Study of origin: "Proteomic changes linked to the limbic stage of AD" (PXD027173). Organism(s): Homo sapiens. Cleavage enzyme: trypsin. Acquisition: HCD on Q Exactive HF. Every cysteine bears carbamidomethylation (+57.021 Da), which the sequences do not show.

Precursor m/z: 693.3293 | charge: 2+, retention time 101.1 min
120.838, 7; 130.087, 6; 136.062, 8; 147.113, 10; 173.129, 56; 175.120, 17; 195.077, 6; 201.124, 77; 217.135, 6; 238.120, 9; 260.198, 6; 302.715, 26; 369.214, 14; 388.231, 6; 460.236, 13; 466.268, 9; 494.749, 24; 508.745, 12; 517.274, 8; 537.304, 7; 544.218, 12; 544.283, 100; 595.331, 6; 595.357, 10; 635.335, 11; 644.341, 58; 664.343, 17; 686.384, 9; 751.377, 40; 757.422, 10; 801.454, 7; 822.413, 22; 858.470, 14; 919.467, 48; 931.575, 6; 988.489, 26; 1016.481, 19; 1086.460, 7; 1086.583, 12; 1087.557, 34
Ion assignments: y1 175.120, y3 388.231, y4 517.274, y5 664.343, y6 751.377, y7 822.413, y8 919.467, y8^2 460.236, y9 1086.460, b2 201.124, y9-98 988.489, y9-98^2 494.749, y10-98 1087.557, y10-98^2 544.283, b4-98 369.214, b5-98 466.268, b6-98 537.304, a2 173.129, precursor-98^2 644.341
Interpretation: SLVS(ph)PASFENVR
ID confidence: 0.99
Calculated mass: 1384.6388 Da
Peptide ends: one end was not made by the enzyme